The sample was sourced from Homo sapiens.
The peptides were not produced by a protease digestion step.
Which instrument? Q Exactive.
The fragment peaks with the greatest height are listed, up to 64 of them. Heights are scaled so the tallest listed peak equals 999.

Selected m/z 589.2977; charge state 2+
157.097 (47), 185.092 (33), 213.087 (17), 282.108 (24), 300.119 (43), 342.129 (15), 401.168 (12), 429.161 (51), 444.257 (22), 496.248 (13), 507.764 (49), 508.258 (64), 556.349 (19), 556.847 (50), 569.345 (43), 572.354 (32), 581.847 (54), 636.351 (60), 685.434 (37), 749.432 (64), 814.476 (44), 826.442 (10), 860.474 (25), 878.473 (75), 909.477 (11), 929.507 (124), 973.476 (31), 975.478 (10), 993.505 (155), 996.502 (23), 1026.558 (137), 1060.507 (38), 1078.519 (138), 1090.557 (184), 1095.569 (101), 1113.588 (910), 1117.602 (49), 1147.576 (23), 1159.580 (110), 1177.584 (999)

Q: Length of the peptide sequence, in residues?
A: It has 10 residues.

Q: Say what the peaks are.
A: 508.258 y4, 636.351 y5 +K, 749.432 y6 +L, 878.473 y7 +E, 993.505 y8 +D, 1090.557 y9 +P, 185.092 b2 +SP, 300.119 b3 +D, 429.161 b4 +E, 826.442 b7 +LKR, 973.476 b8 +M(ox), 1060.507 b9 +S, 444.257 y4-CH4SO, 572.354 y5-CH4SO, 685.434 y6-CH4SO, 814.476 y7-CH4SO, 860.474 y7-H2O, 929.507 y8-CH4SO, 1026.558 y9-CH4SO, 282.108 b3-H2O, 909.477 b8-CH4SO, 157.097 a2, 401.168 a4, 1177.584 precursor, 342.129 PDE internal

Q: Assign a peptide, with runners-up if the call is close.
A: SPDELKRM(ox)SV
Estimated confidence: very high, 99%
Alternative assignments: -